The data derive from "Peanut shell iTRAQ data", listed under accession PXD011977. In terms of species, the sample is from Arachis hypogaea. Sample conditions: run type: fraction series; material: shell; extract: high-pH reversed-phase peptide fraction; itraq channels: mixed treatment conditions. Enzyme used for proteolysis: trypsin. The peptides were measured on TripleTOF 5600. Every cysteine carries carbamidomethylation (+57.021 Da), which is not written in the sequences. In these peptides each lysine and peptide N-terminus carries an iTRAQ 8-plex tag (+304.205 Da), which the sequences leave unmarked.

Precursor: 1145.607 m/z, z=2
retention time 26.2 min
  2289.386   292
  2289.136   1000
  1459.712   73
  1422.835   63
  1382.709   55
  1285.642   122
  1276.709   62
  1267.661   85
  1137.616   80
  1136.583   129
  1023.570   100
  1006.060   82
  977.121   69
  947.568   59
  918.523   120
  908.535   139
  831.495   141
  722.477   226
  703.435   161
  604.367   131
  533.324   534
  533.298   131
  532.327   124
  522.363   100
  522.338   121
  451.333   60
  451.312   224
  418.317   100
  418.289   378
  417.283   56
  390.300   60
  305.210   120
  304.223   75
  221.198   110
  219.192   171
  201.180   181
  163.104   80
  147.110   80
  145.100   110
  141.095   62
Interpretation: LN(deam)AVQSSFDDADSIAK
Estimated confidence: almost certain
Calculated mass: 2289.1950 Da
Intensity explained: 45%
Organism: Arachis hypogaea
Measured neutral mass: 2289.199 Da
Stretches of unproven order: F8-D9, A11-D12, S13-I14
Explained peaks: 390.300 = a1 | 418.289 = b1 | 451.312 = y1 | 522.363 = y2 | 533.324 = b2 | 604.367 = b3 | 703.435 = b4 | 722.477 = y4 | 831.495 = b5 | 908.535 = y6 | 918.523 = b6 | 1023.570 = y7 | 1136.583 = parent-H2O 2+ | 1267.661 = b9 | 1285.642 = y9 | 1459.712 = y11